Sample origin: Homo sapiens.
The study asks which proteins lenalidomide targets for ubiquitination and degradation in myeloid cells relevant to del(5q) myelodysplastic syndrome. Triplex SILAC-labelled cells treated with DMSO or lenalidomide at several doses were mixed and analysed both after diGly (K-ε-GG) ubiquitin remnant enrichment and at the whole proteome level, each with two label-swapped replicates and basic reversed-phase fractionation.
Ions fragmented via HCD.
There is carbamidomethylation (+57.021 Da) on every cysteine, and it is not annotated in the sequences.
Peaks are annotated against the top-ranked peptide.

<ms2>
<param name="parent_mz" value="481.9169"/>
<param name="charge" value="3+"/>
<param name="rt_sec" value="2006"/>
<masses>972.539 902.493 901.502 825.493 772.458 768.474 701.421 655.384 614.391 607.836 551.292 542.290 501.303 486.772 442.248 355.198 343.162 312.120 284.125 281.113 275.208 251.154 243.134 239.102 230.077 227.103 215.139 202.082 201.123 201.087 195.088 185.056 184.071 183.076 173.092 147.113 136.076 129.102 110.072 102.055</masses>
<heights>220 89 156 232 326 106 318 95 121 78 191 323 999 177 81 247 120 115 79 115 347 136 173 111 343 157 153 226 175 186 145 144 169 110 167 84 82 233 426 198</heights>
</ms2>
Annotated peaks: y1 +K 147.113, y2 +K 275.208, y4 +PE 501.303, y4++ 251.154, y5 +L 614.391, y6 +S 701.421, y7 +A 772.458, y8 +E 901.502, y9 +A 972.539, y9++ 486.772, y10++ +E 551.292, y11++ +L 607.836, b2 +ND 230.077, b3 +L 343.162, y1-H2O 129.102, y8-H2O++ 442.248, y10-H2O++ 542.290, a2 202.082, internal EA-CO 173.092, internal EA-H2O 183.076, internal EA 201.087, internal SL 201.123, internal LE-CO 215.139, internal PE 227.103, internal LE 243.134, internal PEK 355.198, immonium E 102.055
Interpretation: NDLEAEASLPEKK
Conf.: secure
Other candidates: n/a
Theoretical neutral mass: 1442.7253 Da; Error: +2.5 ppm; Explained intensity: 76%; Bond coverage: 10 of 12; Protein match: Nucleolar protein 16 (NOP16, Q9Y3C1); Protein positions: 95-107; Species: Homo sapiens; Observed mass: 1442.729 Da; Residues whose order the peaks leave open: N1-D2, P10-E11